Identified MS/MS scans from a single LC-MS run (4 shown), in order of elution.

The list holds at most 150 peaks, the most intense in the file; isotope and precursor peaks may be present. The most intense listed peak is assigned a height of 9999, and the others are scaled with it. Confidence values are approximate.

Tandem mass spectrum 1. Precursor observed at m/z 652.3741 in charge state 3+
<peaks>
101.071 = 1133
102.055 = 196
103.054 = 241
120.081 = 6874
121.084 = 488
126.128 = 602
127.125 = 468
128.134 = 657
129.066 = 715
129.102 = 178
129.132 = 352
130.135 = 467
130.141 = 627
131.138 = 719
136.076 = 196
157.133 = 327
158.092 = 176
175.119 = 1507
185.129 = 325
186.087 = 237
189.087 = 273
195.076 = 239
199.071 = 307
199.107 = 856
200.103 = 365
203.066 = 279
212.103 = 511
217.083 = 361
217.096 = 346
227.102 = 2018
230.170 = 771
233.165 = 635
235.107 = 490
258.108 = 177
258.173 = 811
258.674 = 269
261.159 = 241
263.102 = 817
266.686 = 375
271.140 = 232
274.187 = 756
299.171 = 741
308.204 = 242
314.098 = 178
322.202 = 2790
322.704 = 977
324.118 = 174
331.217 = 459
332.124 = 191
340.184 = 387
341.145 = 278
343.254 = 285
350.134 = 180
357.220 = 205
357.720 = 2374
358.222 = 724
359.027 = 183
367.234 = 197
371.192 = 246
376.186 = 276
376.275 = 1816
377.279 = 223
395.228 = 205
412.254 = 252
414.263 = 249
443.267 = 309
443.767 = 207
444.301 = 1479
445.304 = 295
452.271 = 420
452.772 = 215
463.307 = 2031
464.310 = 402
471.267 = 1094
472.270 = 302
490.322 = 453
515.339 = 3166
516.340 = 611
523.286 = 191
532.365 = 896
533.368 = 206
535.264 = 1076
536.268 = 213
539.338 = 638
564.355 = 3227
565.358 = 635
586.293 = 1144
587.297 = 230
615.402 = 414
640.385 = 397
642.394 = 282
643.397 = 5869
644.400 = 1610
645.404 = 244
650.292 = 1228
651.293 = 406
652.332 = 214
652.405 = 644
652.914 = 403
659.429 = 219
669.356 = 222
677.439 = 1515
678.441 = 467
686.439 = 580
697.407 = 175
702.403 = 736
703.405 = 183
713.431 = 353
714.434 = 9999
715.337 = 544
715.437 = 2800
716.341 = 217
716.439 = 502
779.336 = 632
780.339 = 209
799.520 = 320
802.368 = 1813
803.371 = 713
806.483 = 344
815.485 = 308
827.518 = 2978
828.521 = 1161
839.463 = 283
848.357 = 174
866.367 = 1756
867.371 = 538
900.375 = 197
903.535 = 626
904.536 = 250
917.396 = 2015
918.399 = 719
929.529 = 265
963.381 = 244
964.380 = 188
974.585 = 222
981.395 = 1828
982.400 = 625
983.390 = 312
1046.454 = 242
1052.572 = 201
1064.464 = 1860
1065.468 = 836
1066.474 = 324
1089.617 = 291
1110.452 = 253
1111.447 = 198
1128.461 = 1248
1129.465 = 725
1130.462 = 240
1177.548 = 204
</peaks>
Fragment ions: 376.275 = y1 +K(tmt); 463.307 = y2 +S; 564.355 = y3 +T; 677.439 = y4 +L; 806.483 = y5 +E; 903.535 = y6 +P; 452.271 = y6++; 186.087 = b2 +QG; 299.171 = b3 +L; 412.254 = b4 +I; 669.356 = b6 +QE; 839.463 = b8 +LG; 1052.572 = b10 +VN; 659.429 = y4-H2O; 443.267 = y6-H2O++; 395.228 = b4-NH3; 523.286 = b5-NH3; 101.071 = a1; 158.092 = a2; 102.055 = E immonium; 230.170 = intact tag; 126.128 = reporter ion; 127.125 = reporter ion; 128.134 = reporter ion; 129.132 = reporter ion; 130.135 = reporter ion; 130.141 = reporter ion; 131.138 = reporter ion; 377.279 = y1 13C; 443.767 = y6-H2O++ 13C; 452.772 = y6++ 13C; 464.310 = y2 13C; 565.358 = y3 13C; 678.441 = y4 13C; 904.536 = y6 13C
Candidate sequences:
#1 QGLIQELGVNPELTSK(tmt): 99%
Backbone bonds with an ion: 11 of 15
Measured neutral mass: 1954.100 Da
Residues the ladder does not order: Q1-G2, Q5-E6, L7-G8, V9-N10

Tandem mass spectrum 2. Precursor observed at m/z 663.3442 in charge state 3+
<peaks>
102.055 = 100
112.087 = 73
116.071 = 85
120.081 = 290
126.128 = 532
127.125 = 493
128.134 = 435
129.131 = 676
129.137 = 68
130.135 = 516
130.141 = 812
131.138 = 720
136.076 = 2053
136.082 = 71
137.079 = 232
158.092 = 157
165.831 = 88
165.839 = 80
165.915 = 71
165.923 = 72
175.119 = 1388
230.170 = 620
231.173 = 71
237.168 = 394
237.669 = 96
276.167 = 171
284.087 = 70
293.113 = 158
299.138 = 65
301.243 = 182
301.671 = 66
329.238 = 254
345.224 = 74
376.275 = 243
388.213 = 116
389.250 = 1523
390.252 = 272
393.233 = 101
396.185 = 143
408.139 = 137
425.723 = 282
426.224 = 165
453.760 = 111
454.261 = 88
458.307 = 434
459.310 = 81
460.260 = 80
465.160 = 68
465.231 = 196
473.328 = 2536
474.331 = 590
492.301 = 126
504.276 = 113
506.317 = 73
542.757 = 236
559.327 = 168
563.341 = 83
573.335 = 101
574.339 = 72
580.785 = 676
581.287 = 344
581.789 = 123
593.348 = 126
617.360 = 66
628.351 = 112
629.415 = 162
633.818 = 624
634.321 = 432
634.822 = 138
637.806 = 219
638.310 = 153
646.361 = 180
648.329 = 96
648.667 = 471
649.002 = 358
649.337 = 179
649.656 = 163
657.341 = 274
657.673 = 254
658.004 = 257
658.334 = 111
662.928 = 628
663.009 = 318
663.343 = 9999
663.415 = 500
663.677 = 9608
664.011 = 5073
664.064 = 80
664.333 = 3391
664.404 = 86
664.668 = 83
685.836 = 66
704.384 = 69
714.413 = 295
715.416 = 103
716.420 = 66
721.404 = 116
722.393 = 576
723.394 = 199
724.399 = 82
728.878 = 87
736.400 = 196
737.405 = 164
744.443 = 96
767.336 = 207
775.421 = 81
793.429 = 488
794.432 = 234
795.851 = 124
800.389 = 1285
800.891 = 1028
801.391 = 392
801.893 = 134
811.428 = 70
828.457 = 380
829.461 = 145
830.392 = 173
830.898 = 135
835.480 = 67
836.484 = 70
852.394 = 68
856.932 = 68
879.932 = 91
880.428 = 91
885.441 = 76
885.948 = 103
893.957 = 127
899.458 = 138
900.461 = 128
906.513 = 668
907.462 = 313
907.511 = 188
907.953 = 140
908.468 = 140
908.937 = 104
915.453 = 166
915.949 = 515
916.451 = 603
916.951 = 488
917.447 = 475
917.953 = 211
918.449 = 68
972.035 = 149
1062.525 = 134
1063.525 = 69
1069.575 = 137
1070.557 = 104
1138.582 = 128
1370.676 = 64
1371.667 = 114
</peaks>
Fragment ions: 175.119 = y1 +R; 276.167 = y2 +T; 389.250 = y3 +L; 504.276 = y4 +D; 617.360 = y5 +I; 714.413 = y6 +P; 828.457 = y7 +N; 633.818 = y11++; 830.392 = y14++ +YTE; 329.238 = b1 +(tmt)-V; 492.301 = b2 +Y; 593.348 = b3 +T; 722.393 = b4 +E; 835.480 = b5 +L; 1371.667 = b10; 158.092 = y1-NH3; 811.428 = y7-NH3; 704.384 = b4-H2O; 301.243 = a1; 657.341 = parent-H2O+++; 663.343 = parent+++; 102.055 = E immonium; 112.087 = R-NH3 immonium; 136.076 = Y immonium; 230.170 = intact tag; 126.128 = reporter ion; 127.125 = reporter ion; 128.134 = reporter ion; 129.131 = reporter ion; 129.137 = reporter ion; 130.135 = reporter ion; 130.141 = reporter ion; 131.138 = reporter ion; 137.079 = Y immonium 13C; 231.173 = intact tag 13C; 390.252 = y3 13C; 634.321 = y11++ 13C; 634.822 = y11++ 13C2; 657.673 = parent-H2O+++ 13C; 658.004 = parent-H2O+++ 13C2; 658.334 = parent-H2O+++ 13C3; 663.677 = parent+++ 13C; 664.011 = parent+++ 13C2; 715.416 = y6 13C; 716.420 = y6 13C2; 723.394 = b4 13C; 724.399 = b4 13C2; 829.461 = y7 13C; 830.898 = y14++ 13C; 836.484 = b5 13C
Candidate sequences:
#1 (tmt)-VYTELTSDNPIDLTR with a sodium ion in place of a proton (+21.982 Da) (unlocalised): 90%
Measured neutral mass: 1987.011 Da

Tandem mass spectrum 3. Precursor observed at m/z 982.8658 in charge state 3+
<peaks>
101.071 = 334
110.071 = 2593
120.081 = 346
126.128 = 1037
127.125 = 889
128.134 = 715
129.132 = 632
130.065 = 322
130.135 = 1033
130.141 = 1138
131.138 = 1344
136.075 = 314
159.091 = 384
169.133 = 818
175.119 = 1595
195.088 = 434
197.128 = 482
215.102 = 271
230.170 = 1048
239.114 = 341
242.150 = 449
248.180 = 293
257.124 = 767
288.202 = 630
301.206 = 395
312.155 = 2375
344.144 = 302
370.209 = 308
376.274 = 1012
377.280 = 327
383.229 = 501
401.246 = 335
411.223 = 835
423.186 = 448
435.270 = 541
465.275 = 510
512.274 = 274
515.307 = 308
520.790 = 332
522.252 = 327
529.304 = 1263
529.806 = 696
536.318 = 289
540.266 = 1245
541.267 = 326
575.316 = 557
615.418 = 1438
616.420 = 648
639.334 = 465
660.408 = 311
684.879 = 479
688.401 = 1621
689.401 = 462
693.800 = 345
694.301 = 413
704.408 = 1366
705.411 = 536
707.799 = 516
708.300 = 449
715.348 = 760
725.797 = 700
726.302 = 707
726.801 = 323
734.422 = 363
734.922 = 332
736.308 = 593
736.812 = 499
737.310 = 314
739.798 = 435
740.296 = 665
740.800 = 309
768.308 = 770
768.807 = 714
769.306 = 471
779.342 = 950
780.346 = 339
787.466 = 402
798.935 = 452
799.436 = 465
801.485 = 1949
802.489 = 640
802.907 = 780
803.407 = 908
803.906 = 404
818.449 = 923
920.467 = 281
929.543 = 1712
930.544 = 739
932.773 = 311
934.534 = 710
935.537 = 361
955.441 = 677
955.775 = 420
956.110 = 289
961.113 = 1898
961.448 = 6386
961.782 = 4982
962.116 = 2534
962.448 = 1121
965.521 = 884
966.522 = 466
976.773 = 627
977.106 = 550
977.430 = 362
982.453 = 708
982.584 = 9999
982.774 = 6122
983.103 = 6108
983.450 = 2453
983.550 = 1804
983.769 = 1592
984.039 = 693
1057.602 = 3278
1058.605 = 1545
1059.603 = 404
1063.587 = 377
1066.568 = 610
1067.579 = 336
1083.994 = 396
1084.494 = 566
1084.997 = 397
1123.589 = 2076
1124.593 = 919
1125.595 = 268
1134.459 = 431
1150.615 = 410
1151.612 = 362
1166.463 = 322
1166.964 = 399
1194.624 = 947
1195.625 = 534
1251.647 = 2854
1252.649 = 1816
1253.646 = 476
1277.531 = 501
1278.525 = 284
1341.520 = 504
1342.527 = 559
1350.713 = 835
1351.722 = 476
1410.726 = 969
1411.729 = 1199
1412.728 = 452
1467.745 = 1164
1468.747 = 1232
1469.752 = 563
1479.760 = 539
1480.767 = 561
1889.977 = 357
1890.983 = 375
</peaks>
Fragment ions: 175.119 = y1 +R; 288.202 = y2 +L; 435.270 = y3 +F; 536.318 = y4 +T; 704.408 = y6 +PA; 818.449 = y7 +N; 965.521 = y8 +F; 1066.568 = y9 +T; 1123.589 = y10 +G; 1194.624 = y11 +A; 1251.647 = y12 +G; 1350.713 = y13 +V; 1479.760 = y14 +E; 1889.977 = y18; 575.316 = b3 +K(tmt)GC(cam); 688.401 = b4 +I; 801.485 = b5 +I; 401.246 = b5++; 929.543 = b6 +Q; 465.275 = b6++; 1057.602 = b7 +Q; 529.304 = b7++; 684.879 = b10++ +PVD; 798.935 = b12++ +VE; 520.790 = b7-NH3++; 660.408 = a4; 312.155 = int(PVD); 344.144 = int(DVE); 370.209 = int(IQQ); 411.223 = int(PVDV); 540.266 = int(PVDVE); 639.334 = int(PVDVEV); 101.071 = Q immonium; 120.081 = F immonium; 230.170 = intact tag; 126.128 = reporter ion; 127.125 = reporter ion; 128.134 = reporter ion; 129.132 = reporter ion; 130.135 = reporter ion; 130.141 = reporter ion; 131.138 = reporter ion; 529.806 = b7++ 13C; 541.267 = int(PVDVE) 13C; 689.401 = b4 13C; 705.411 = y6 13C; 799.436 = b12++ 13C; 802.489 = b5 13C; 930.544 = b6 13C; 966.522 = y8 13C; 1058.605 = b7 13C; 1059.603 = b7 13C2; 1067.579 = y9 13C; 1124.593 = y10 13C; 1125.595 = y10 13C2; 1195.625 = y11 13C; 1252.649 = y12 13C; 1253.646 = y12 13C2; 1351.722 = y13 13C; 1480.767 = y14 13C; 1890.983 = y18 13C
Candidate sequences:
#1 K(tmt)GC(cam)IIQQPVDVEVGAGTFNPATFLR: 95%
Backbone bonds with an ion: 19 of 24
Measured neutral mass: 2945.576 Da
Residues the ladder does not order: K1-C3, P8-D10, P20-A21

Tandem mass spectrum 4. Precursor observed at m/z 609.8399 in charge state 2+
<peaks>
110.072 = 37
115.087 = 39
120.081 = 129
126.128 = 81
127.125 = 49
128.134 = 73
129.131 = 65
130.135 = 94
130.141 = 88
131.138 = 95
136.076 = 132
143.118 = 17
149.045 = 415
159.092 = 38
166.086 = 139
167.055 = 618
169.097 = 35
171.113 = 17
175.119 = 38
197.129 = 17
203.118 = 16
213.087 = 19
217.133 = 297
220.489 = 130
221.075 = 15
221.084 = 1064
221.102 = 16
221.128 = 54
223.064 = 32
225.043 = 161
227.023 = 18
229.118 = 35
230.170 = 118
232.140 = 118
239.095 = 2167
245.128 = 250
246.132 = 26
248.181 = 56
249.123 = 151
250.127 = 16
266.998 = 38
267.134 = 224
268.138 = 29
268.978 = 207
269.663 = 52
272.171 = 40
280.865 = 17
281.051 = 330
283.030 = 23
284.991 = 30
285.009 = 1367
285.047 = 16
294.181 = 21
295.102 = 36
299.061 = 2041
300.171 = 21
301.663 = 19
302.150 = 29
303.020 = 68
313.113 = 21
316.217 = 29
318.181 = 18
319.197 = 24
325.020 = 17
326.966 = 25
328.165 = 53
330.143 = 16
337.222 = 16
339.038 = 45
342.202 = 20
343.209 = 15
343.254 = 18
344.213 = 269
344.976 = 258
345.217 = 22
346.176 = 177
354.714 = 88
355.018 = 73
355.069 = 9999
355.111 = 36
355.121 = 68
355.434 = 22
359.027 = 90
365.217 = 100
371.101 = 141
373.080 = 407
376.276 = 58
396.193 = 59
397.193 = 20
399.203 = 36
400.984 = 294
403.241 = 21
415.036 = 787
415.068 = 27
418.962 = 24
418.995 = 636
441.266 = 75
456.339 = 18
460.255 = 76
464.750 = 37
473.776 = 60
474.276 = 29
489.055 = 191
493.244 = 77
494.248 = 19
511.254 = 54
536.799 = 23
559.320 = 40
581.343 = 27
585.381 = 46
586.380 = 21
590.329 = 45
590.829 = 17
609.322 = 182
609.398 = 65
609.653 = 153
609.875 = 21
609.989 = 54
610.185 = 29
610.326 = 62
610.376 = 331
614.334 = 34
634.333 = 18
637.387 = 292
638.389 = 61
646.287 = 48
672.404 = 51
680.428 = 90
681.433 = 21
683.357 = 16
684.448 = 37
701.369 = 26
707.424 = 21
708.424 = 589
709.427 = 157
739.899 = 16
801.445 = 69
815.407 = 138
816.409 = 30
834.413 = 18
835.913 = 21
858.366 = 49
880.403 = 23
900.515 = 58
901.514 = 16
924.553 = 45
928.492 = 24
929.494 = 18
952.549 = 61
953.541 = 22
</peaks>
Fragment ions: 166.086 = y1 +F; 267.134 = y2 +T; 511.254 = y4 +PF; 344.213 = b1 +(tmt)-N; 441.266 = b2 +P; 637.387 = b4 +PV; 708.424 = b5 +A; 952.549 = b7 +PF; 249.123 = y2-H2O; 396.193 = y3-H2O; 493.244 = y4-H2O; 316.217 = a1; 680.428 = a5; 924.553 = a7; 120.081 = F immonium; 230.170 = intact tag; 126.128 = reporter ion; 127.125 = reporter ion; 128.134 = reporter ion; 129.131 = reporter ion; 130.135 = reporter ion; 130.141 = reporter ion; 131.138 = reporter ion; 250.127 = y2-H2O 13C; 268.138 = y2 13C; 345.217 = b1 13C; 397.193 = y3-H2O 13C; 494.248 = y4-H2O 13C; 638.389 = b4 13C; 681.433 = a5 13C; 709.427 = b5 13C
Candidate sequences:
#1 (tmt)-NPPVAPFTF: 85%
Backbone bonds with an ion: 6 of 8
Measured neutral mass: 1217.665 Da
Residues the ladder does not order: P3-V4, P6-F7

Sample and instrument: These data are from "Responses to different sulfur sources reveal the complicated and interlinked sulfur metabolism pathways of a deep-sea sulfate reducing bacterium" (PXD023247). Taxonomy: Oceanidesulfovibrio marinus. Recorded for this sample: run type: fraction series; strain: CS1; material: cells. Protein digestion was performed with trypsin. Instrument: Q Exactive Plus; fragmentation: HCD.